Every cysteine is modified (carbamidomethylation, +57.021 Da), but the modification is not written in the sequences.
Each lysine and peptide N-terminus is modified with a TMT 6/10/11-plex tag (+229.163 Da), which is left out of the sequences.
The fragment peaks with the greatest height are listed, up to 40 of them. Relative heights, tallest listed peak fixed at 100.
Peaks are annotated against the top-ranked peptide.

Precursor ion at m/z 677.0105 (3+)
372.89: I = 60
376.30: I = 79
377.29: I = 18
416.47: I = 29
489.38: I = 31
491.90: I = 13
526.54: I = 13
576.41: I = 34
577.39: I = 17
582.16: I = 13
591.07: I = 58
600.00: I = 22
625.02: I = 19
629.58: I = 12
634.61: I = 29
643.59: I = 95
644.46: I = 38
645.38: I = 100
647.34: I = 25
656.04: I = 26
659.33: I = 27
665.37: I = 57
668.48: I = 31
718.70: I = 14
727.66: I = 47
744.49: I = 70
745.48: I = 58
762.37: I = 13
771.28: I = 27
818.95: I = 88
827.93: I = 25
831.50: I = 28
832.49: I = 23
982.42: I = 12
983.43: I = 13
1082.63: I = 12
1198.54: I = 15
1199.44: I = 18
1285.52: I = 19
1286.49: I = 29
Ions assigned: 376.30: y(1) +K | 489.38: y(2) +L | 576.41: y(3) +S | 647.34: y(4) +A | 744.49: y(5) +P | 372.89: y(5)++ | 831.50: y(6) +S | 416.47: y(6)++ | 982.42: b(8) | 491.90: b(8)++ | 1198.54: b(10) +SE | 600.00: b(10)++ | 1285.52: b(11) +S | 643.59: b(11)++ | 727.66: b(13)++ +PA | 771.28: b(14)++ +S | 377.29: y(1) 13C | 577.39: y(3) 13C
Leading candidate: STSMDSGSSESPASLK
Reliability: 0.90
Modifications: only the fixed ones; Monoisotopic mass: 2028.0087 Da; Precursor mass error: +0.5 ppm; Share of listed intensity explained: 47%; Bonds covered: 7 of 15; Organism: Homo sapiens; Observed mass: 2028.010 Da; Order not shown by the fragments: S1-S8, S9-E10

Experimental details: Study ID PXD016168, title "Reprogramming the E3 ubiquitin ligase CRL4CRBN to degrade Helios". The biological material was derived from Homo sapiens. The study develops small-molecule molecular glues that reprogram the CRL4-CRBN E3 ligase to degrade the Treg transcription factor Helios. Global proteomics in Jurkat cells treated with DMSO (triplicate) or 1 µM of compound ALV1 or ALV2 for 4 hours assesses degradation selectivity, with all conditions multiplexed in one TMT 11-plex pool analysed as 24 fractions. Digest: trypsin. The peptide ions were fragmented by CID; the mass spectrometer was Orbitrap Fusion Lumos. Fragments were measured at unit resolution, so match them within 0.5 m/z.